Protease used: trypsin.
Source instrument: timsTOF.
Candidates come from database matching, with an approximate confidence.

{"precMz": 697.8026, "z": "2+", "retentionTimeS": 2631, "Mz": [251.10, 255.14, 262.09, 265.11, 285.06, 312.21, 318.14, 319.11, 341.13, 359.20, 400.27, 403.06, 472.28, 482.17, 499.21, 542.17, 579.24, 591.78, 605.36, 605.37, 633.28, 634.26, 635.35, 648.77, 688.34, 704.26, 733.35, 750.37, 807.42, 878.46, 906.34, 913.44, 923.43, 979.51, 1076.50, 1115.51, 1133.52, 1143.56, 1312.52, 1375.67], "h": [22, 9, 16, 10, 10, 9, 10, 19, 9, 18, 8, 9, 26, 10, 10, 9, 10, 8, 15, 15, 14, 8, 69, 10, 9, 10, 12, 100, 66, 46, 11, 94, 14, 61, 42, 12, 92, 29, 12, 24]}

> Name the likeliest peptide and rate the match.
NM(ox)GYYDYISPR
Confidence: very high, 99%

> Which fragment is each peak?
359.20 y3, 472.28 y4, 635.35 y5, 750.37 y6, 913.44 y7, 1076.50 y8, 1133.52 y9, 262.09 b2, 319.11 b3, 482.17 b4, 255.14 y2-NH3, 733.35 y6-NH3, 1115.51 y9-H2O

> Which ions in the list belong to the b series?
b2, b3 and b4.

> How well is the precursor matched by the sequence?
Error -4.7 ppm vs. calculated m/z 697.8059.